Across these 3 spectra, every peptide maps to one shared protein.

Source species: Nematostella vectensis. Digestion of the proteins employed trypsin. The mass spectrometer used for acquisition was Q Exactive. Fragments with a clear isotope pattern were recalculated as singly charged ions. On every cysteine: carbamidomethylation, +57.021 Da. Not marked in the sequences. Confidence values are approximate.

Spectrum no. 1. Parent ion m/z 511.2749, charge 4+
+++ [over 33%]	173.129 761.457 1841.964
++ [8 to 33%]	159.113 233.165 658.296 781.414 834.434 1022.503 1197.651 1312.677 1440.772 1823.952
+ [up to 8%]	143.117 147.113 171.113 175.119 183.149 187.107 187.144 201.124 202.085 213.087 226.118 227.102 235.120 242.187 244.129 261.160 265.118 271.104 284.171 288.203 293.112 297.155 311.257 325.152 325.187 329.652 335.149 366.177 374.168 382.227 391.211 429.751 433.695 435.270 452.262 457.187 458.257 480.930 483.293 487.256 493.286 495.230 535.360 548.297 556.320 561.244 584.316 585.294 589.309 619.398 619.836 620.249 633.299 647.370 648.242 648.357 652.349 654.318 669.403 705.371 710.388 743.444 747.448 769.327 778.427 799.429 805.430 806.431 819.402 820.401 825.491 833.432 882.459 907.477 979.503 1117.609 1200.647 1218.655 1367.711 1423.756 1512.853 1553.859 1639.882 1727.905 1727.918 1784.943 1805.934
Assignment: SLGGSSLKDGSVELMLHRR - 0.99
Peak labels:
143.117 → internal-LG-CO
159.113 → internal-SV-CO
171.113 → internal-LG
173.129 → a2
175.119 → y1
187.107 → internal-SV
201.124 → b2
242.187 → internal-LK
244.129 → internal-KD
297.155 → b4-H2O
480.930 → y12^3
487.256 → internal-ELML
652.349 → y18^3
825.491 → y6
1197.651 → y10
1312.677 → y11
1423.756 → y12-NH3
1440.772 → y12
1553.859 → y13
1727.918 → y15
1784.943 → y16
1823.952 → y17-H2O
1841.964 → y17

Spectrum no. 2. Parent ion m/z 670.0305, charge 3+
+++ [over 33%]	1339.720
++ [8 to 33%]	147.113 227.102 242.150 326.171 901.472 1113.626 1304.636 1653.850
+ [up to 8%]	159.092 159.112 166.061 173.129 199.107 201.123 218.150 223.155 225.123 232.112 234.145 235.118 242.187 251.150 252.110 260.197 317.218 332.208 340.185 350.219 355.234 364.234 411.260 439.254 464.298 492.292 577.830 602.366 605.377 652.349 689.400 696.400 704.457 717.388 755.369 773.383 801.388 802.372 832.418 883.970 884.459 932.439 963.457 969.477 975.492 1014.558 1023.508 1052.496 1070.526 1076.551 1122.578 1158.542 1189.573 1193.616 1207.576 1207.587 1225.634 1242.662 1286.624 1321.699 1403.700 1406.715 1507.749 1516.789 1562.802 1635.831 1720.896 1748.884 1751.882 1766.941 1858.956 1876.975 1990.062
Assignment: LQIHIVPHTHDDVGWLK - 0.99
Peak labels:
147.113 → y1
159.092 → W immonium
225.123 → b2-NH3
242.150 → b2
242.187 → y2-H2O
260.197 → y2
350.219 → internal-HIV
355.234 → b3
364.234 → internal-IHI
464.298 → a4
492.292 → b4
602.366 → y5
605.377 → b5
717.388 → y6
832.418 → y7
883.970 → y15^2
969.477 → y8
1070.526 → y9
1189.573 → y10-H2O
1207.587 → y10
1286.624 → y11-H2O
1304.636 → y11
1403.700 → y12
1406.715 → b12
1516.789 → y13
1562.802 → b14
1635.831 → y14-H2O
1653.850 → y14
1720.896 → a15
1748.884 → b15
1766.941 → y15
1876.975 → y16-H2O

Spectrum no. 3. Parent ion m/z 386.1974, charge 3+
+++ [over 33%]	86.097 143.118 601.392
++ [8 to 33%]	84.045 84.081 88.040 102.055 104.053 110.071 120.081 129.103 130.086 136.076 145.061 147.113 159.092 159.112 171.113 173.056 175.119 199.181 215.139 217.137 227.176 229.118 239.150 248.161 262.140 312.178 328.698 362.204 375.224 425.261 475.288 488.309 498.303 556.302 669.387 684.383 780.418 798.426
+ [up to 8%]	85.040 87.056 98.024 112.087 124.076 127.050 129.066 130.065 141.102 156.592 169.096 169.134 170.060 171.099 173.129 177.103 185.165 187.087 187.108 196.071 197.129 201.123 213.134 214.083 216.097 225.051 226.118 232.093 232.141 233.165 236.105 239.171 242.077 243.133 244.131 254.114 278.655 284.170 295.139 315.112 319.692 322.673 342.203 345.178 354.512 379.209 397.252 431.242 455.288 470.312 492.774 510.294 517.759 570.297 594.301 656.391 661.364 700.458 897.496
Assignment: DGSVELMLHR - 0.99
Peak labels:
84.045 → E-H2O immonium
86.097 → L/I immonium
88.040 → a1
102.055 → E immonium
104.053 → M immonium
110.071 → H immonium
112.087 → R-NH3 immonium
145.061 → a2
156.592 → y2^2
173.056 → b2
175.119 → y1
213.134 → y3^2
226.118 → internal-GSV-H2O
232.093 → a3
242.077 → b3-H2O
244.131 → internal-GSV
278.655 → y4^2
312.178 → y2
342.203 → internal-VEL
425.261 → y3
556.302 → y4
669.387 → y5
780.418 → y6-H2O
798.426 → y6
897.496 → y7

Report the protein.
Alpha-mannosidase (NEMVEDRAFT_v1g244860, A7SFA1).

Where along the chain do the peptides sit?
LQIHIVPHTHDDVGWLK (40-56), SLGGSSLKDGSVELMLHRR (774-792), DGSVELMLHR (782-791).

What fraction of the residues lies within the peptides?
4% of the protein: 36 of 1018 residues.